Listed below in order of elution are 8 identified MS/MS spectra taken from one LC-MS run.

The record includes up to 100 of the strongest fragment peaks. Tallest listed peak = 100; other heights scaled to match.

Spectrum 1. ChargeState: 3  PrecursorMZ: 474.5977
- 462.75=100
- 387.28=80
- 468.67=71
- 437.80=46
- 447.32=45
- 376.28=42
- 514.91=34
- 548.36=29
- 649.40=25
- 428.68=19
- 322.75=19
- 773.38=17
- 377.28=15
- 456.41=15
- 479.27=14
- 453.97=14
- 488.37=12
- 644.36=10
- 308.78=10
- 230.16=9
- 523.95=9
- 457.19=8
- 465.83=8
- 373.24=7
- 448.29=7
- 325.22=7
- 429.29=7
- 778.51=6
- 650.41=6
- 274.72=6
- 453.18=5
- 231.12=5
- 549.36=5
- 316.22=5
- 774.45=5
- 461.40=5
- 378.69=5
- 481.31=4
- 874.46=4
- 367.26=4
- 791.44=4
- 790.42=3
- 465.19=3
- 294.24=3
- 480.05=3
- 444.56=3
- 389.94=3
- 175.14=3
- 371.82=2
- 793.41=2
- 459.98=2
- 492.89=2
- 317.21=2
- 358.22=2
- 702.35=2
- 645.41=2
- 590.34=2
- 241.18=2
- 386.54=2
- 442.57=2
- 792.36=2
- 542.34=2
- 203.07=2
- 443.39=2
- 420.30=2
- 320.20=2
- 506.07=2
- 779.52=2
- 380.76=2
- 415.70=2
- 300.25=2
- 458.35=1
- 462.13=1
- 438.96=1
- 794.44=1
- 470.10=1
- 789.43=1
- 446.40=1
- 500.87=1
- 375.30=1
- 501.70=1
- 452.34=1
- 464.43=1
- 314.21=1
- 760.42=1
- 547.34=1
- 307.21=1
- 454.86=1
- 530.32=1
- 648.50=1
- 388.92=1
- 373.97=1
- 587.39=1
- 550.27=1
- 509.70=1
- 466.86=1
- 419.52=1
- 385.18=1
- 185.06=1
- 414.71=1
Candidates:
1. (tmt)-HNYETTAK(tmt) | 99%
Intensity explained: 66%
Backbone bonds with an ion: 7 of 7
Protein match: Sarcolemmal membrane-associated protein (SLMAP, Q14BN4)
Explained peaks:
b2(2+): 241.18
y3(2+): 274.72
b3(2+): 322.75
y4(2+): 325.22
y1-18: 358.22
b1: 367.26
y1: 376.28
y1 13C: 377.28
b4(2+): 387.28
y5(2+): 389.94
b5-18(2+): 428.68
b5(2+): 437.80
y2: 447.32
y2 13C: 448.29
a2: 453.18
p-18(3+): 468.67
b6-18(2+): 479.27
b2: 481.31
b6(2+): 488.37
b7-18(2+): 514.91
b7(2+): 523.95
y3: 548.36
y3 13C: 549.36
b3: 644.36
b3 13C: 645.41
y4: 649.40
y4 13C: 650.41
b4: 773.38
b4 13C: 774.45
y5: 778.51
y5 13C: 779.52
b5: 874.46

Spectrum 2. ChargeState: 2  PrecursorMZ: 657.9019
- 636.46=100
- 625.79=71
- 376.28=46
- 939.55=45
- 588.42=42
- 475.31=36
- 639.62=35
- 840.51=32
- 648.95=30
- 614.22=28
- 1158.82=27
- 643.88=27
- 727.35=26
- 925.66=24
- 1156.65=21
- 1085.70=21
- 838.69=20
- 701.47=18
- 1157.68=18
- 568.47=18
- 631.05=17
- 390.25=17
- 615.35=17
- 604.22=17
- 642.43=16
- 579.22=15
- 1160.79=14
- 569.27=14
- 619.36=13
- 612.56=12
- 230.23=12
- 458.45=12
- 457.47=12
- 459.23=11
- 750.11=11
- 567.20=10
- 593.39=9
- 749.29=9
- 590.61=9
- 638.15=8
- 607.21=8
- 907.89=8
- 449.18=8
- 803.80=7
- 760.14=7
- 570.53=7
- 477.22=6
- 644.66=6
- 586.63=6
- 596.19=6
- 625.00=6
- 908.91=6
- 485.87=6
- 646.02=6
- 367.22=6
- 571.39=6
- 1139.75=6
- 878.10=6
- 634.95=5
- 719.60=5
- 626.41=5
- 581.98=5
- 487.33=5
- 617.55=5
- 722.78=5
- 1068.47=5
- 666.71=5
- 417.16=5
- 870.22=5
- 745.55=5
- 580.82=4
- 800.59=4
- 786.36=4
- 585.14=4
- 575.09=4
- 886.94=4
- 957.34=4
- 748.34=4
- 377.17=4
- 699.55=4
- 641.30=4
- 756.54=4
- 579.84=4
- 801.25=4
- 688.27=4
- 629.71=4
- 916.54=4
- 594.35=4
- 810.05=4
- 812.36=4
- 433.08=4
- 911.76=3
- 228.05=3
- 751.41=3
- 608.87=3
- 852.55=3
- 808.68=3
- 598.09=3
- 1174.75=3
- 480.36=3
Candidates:
1. (tmt)-C(cam)SHLLVK(tmt) | 99%
Intensity explained: 32%
Backbone bonds with an ion: 6 of 6
Protein match: Peptidyl-prolyl cis-trans isomerase NIMA-interacting 1 (PIN1, Q13526)
Explained peaks:
y1: 376.28
y1 13C: 377.17
b1: 390.25
a2: 449.18
y2: 475.31
b2: 477.22
y3: 588.42
b3-18: 596.19
b3: 614.22
p-18(2+): 648.95
y4: 701.47
b4: 727.35
y5: 838.69
b5: 840.51
y6: 925.66
b6: 939.55

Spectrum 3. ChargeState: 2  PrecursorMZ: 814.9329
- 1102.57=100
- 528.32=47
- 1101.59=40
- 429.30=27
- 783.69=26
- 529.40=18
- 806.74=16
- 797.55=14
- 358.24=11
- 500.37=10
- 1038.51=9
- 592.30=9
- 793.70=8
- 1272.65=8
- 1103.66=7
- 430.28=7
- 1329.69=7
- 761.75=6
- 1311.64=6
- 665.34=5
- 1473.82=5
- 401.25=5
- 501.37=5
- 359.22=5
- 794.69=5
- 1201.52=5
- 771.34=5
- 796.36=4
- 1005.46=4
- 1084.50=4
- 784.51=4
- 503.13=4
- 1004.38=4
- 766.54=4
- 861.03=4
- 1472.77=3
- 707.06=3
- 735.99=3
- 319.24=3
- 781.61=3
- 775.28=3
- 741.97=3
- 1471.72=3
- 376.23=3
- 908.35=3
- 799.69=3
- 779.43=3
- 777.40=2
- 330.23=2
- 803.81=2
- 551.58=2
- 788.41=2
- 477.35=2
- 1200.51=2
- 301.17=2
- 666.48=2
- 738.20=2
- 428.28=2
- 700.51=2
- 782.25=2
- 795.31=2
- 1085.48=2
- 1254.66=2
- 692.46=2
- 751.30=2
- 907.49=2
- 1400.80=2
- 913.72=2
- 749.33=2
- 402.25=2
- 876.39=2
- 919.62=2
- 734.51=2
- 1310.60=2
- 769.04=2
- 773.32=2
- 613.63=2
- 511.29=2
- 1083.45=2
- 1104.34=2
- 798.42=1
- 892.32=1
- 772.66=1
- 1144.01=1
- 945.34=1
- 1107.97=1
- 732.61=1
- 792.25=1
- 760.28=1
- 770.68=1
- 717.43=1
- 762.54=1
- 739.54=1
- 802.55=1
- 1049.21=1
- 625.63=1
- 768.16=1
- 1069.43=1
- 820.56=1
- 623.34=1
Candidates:
1. (tmt)-QAVPPPAGFTDSGR | 99%
Intensity explained: 34%
Backbone bonds with an ion: 5 of 13
Protein match: Tubulin polyglutamylase complex subunit 1 (TPGS1, Q6ZTW0)
Explained peaks:
y3-18: 301.17
y3: 319.24
a1: 330.23
b1: 358.24
a2: 401.25
b2: 429.30
b2 13C: 430.28
a3: 500.37
b3: 528.32
b3 13C: 529.40
y6-17: 665.34
y6-17 13C: 666.48
y10: 1004.38
y11-17: 1084.50
y11-17 13C: 1085.48
y11: 1101.59
y12: 1200.51

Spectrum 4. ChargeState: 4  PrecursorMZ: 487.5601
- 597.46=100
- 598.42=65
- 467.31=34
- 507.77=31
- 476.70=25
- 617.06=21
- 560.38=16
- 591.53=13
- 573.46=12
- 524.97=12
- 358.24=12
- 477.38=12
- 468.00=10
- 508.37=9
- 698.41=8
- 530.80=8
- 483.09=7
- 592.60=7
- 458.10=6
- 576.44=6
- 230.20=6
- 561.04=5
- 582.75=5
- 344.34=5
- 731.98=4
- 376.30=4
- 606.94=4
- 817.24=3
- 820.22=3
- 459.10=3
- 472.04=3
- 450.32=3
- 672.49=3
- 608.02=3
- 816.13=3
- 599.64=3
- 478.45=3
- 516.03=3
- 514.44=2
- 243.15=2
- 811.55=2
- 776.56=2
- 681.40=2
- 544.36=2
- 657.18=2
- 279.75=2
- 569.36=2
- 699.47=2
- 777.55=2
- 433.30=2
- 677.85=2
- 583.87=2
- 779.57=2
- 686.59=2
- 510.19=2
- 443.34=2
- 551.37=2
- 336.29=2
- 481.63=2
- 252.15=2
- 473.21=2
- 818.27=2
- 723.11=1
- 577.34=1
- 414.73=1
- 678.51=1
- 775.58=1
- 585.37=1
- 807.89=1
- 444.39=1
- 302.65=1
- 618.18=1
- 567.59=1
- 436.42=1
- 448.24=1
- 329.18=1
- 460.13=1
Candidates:
1. (tmt)-VRTELADK(tmt)VTK(tmt) | 99%
Intensity explained: 32%
Backbone bonds with an ion: 9 of 10
Protein match: Myosin-9 (MYH9, P35579)
Explained peaks:
b4(2+) or y1-18: 358.24
y1: 376.30
b6(2+): 450.32
b2-18 or y4(2+): 467.31
y2: 477.38
y2 13C: 478.45
b7(2+): 507.77
y5(2+) or b10(3+): 524.97
y6(2+): 560.38
b3-17: 569.36
y3: 576.44
y3 13C: 577.34
y7(2+): 617.06
y8(2+): 681.40
b4-17: 698.41
b4-17 13C: 699.47
y9(2+): 731.98

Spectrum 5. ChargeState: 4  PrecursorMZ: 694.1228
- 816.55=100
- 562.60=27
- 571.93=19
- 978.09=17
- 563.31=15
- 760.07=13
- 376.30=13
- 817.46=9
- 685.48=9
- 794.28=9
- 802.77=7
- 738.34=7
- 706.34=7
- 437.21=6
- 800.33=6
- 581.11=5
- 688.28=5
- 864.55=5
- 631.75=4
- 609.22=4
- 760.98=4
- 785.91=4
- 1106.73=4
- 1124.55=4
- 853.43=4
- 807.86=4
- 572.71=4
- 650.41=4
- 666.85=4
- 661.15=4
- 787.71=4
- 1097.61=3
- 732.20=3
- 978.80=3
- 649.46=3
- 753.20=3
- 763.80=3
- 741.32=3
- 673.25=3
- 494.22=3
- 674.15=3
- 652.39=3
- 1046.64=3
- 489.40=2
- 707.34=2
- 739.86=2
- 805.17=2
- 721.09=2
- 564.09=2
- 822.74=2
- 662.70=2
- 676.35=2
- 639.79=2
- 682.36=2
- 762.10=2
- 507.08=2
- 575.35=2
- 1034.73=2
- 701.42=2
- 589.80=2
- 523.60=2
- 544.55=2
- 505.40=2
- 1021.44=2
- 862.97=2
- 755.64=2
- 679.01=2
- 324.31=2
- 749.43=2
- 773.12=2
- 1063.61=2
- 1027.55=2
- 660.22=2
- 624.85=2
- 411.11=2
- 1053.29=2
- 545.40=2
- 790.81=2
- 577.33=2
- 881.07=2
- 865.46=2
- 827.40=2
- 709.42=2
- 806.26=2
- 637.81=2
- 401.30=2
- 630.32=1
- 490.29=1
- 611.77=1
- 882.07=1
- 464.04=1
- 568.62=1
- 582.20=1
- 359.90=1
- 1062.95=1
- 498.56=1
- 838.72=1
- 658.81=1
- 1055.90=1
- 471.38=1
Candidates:
1. (tmt)-TFAADHNYLQQLPPEIGSWK(tmt) | 99%
Intensity explained: 45%
Backbone bonds with an ion: 7 of 19
Protein match: Erbin (ERBIN, Q96RT1)
Explained peaks:
y1: 376.30
y2: 562.60
y8(2+): 571.93
y3: 649.46
y4: 706.34
y4 13C: 707.34
b11(2+): 760.07
b12(2+): 816.55
b15(2+): 978.09
b16(2+): 1034.73
b18(2+): 1106.73

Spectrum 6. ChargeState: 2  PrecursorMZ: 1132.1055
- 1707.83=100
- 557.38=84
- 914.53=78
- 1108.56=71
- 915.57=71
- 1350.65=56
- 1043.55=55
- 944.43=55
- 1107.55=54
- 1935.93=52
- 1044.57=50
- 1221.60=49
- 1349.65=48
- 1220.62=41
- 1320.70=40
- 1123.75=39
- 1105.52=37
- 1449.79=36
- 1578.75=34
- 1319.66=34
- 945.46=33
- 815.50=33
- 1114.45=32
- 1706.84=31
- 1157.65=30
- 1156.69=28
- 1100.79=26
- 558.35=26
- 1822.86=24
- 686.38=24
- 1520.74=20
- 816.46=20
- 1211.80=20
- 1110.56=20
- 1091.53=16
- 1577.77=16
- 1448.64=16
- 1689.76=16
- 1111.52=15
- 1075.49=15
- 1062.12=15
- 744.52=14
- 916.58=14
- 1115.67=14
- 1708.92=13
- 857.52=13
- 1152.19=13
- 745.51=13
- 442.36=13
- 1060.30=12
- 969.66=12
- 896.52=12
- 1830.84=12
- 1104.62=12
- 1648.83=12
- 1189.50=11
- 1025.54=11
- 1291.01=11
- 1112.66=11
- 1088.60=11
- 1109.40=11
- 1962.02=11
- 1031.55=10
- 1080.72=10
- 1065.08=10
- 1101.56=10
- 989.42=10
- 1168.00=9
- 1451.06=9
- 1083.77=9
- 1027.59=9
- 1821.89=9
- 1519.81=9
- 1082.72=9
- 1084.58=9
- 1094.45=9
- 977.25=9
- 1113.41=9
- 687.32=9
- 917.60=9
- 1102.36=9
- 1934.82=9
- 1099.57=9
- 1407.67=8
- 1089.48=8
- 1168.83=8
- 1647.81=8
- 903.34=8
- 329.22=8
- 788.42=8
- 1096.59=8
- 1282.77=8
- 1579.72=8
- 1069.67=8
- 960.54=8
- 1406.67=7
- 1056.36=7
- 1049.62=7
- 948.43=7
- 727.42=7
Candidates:
1. (tmt)-VLDEEEYIEGLQTVIQR | 99%
Intensity explained: 38%
Backbone bonds with an ion: 12 of 16
Protein match: Splicing factor ESS-2 homolog (ESS2, Q96DF8)
Explained peaks:
b1: 329.22
b2: 442.36
b3: 557.38
b3 13C: 558.35
b4: 686.38
b4 13C: 687.32
y6-17: 727.42
y6: 744.52
b5: 815.50
b5 13C: 816.46
y7: 857.52
y8-18: 896.52
y8: 914.53
b6: 944.43
b6 13C: 945.46
y9-18: 1025.54
y9: 1043.55
b7: 1107.55
y10: 1156.69
b8: 1220.62
y11: 1319.66
b9: 1349.65
b10: 1406.67
y12: 1448.64
b11: 1519.81
y13: 1577.77
b12: 1647.81
y14: 1706.84
y15: 1821.89
b14-17: 1830.84
y16: 1934.82

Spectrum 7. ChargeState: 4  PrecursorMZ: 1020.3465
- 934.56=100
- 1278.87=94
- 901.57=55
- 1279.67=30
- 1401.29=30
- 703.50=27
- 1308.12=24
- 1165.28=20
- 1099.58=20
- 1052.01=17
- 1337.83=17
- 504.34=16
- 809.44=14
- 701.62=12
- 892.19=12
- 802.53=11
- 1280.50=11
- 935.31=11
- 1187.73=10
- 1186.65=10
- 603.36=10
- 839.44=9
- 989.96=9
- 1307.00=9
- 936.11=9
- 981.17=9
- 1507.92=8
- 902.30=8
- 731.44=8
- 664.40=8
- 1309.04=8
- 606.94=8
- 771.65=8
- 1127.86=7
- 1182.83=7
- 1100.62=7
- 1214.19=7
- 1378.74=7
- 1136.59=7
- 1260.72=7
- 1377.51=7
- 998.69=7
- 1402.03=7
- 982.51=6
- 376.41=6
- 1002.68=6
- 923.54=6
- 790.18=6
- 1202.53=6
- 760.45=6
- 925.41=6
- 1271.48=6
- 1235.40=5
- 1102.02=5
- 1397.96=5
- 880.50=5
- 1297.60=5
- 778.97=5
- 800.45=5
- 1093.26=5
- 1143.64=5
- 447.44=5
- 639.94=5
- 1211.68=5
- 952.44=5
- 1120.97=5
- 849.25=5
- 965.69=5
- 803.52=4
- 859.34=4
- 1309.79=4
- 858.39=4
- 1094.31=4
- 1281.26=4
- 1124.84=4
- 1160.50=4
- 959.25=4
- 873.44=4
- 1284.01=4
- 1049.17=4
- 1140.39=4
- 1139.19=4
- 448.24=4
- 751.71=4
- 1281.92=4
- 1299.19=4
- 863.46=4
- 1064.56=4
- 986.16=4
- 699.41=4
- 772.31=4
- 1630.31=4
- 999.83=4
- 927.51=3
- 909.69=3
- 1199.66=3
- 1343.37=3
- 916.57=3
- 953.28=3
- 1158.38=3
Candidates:
1. (tmt)-FAPYK(tmt)PQDILLK(tmt)PLLFEVPSITTDSVFVGR | 99%
Intensity explained: 38%
Backbone bonds with an ion: 7 of 29
Protein match: Protein TANC1 (TANC1, Q9C0D5)
Explained peaks:
y6: 664.40
b8(2+): 703.50
b15(3+): 809.44
y8-17: 863.46
y8: 880.50
y22(3+): 892.19
b17(3+): 901.57
b18(3+): 934.56
b12(2+): 1052.01
y12-18: 1260.72
y12: 1278.87
b18(2+): 1401.29

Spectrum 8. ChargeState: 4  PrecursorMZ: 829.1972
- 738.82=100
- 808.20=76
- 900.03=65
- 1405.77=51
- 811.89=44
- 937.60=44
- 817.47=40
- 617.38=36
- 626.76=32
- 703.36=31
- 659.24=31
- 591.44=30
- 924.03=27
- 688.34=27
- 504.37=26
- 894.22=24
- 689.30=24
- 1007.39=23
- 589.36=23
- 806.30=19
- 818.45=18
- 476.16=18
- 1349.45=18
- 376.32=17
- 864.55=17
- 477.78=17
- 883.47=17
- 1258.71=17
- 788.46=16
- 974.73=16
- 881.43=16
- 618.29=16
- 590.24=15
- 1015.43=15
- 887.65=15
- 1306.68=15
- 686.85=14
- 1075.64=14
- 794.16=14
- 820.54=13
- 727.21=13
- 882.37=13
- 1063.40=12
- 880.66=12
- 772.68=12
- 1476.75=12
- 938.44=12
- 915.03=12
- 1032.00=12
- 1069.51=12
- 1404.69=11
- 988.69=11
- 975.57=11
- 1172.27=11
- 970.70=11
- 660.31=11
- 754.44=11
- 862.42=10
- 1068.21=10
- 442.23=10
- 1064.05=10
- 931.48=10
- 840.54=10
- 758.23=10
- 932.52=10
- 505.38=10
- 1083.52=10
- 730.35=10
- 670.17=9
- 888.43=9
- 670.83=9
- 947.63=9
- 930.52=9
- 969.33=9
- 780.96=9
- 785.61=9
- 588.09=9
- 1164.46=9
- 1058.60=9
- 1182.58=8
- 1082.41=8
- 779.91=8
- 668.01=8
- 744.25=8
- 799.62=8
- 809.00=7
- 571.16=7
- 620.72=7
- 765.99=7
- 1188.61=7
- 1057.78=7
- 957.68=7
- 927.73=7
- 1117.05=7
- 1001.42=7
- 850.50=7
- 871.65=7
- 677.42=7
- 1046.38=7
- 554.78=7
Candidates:
1. (tmt)-SGPPGEEAQVASQFIADVIENSQIIQK(tmt) | 90%
Intensity explained: 28%
Backbone bonds with an ion: 13 of 26
Protein match: Exosome complex component RRP43 (EXOSC8, Q96B26)
Explained peaks:
y1: 376.32
y2: 504.37
y2 13C: 505.38
y3: 617.38
y3 13C: 618.29
y4: 730.35
b6: 754.44
y12(2+): 794.16
b14(2+): 808.20
y5-18: 840.54
y13(2+): 850.50
b15(2+): 864.55
b7: 883.47
b16(2+): 900.03
y14(2+): 924.03
y6-18: 927.73
b17(2+): 957.68
b9: 1082.41
y18(2+): 1117.05
y8: 1188.61
b24(2+): 1349.45
b25(2+): 1405.77

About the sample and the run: Sample organism: Homo sapiens. Peptides were produced with trypsin as the protease. MS instrument: Orbitrap Fusion Lumos | fragmentation: CID. Fragment masses are of low resolution, good to about 0.5 m/z.